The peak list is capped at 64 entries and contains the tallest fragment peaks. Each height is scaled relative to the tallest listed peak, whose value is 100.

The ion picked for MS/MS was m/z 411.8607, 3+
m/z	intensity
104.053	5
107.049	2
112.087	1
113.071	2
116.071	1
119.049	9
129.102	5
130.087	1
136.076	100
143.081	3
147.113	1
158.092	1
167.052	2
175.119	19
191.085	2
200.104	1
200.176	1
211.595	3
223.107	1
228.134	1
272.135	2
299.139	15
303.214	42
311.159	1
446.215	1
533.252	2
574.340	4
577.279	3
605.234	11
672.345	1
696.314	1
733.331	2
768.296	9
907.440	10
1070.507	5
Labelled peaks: y1 +R at 175.119 | y2 +K at 303.214 | y4 +RD at 574.340 | y7 +SMD at 907.440 | y8 +Y at 1070.507 | y1-NH3 at 158.092 | y5-NH3 at 672.345 | a2 at 299.139 | DR internal at 272.135 | M immonium at 104.053 | R-NH3 immonium at 112.087 | Y immonium at 136.076
Best match: YYSMDRDKR
Match confidence: 99%
Modifications: none
Share of listed intensity explained: 76%
Measured neutral mass: 1232.560 Da

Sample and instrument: Species of origin: Bacillus subtilis subsp. subtilis str. 168. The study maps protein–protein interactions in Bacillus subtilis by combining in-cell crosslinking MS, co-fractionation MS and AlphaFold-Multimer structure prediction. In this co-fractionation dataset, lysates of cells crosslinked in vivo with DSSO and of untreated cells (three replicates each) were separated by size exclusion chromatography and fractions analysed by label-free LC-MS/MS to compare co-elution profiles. Sample conditions: strain: 168. Digestion enzyme: trypsin. MS instrument: Q Exactive.